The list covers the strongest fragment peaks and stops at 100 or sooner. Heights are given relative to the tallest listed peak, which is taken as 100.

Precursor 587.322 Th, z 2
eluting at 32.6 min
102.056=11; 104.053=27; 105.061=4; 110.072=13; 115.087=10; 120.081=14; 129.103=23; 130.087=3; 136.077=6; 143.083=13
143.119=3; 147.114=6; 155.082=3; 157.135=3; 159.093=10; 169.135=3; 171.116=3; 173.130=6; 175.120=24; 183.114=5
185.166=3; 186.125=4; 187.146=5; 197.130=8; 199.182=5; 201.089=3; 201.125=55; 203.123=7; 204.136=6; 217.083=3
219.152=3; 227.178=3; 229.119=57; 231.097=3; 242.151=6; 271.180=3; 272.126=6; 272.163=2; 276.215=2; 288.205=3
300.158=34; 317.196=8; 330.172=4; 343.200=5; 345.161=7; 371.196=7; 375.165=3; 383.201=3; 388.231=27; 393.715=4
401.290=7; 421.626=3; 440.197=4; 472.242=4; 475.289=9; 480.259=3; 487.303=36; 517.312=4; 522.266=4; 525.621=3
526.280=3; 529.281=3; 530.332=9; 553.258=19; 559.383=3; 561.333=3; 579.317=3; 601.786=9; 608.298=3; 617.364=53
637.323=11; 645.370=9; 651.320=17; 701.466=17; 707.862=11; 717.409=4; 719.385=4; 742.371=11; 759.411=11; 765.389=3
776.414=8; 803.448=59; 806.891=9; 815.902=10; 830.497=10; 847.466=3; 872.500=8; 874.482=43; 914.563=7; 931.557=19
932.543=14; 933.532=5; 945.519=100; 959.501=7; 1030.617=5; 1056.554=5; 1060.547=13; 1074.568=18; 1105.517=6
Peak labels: 102.056 -> imm(E), 159.093 -> imm(W), 175.120 -> y_1, 199.182 -> LL-28 internal, 201.089 -> EA internal, 201.125 -> a_2, 217.083 -> SE internal, 227.178 -> LL internal, 229.119 -> b_2, 271.180 -> y_2-17, 272.126 -> EAA internal, 272.163 -> a_3, 288.205 -> y_2, 300.158 -> b_3, 371.196 -> b_4, 393.715 -> y_6-17^2, 401.290 -> y_3, 530.332 -> y_4, 617.364 -> y_5, 803.448 -> y_6, 874.482 -> y_7, 945.519 -> y_8, 1056.554 -> y_9-18, 1074.568 -> y_9
Proposed sequence: VEAAWSELLR
Confidence: almost certain, 99%
Alternatives: none found
Chemical formula: C53H84N14O16
Explained intensity: 47%
Bond coverage: 9 of 9
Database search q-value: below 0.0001
Species: Acididesulfobacillus acetoxydans
Residues whose order the peaks leave open: none
Further peaks fit a co-eluting peptide: AAVTEIISALGK [z=2] - 143.083 -> b_2, 147.114 -> y_1, 204.136 -> y_2, 242.151 -> b_3, 343.200 -> b_4, 472.242 -> b_5, 475.289 -> y_5, 830.497 -> y_8, 931.557 -> y_9, 1030.617 -> y_10

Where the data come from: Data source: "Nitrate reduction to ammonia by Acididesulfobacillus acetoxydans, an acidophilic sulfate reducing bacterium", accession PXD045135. The specimen is from Acididesulfobacillus acetoxydans. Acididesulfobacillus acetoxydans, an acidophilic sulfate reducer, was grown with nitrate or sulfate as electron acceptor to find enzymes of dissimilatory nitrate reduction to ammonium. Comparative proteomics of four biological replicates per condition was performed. Conditions of this sample: strain: DSM 29876; material: cells; medium: anoxic basal medium with glycerol and yeast extract; time: mid-exponential phase; treatment: nitrate as electron acceptor (20 mM nitrate). The digestion used trypsin. Spectra were recorded on Orbitrap Exploris 480 using HCD fragmentation.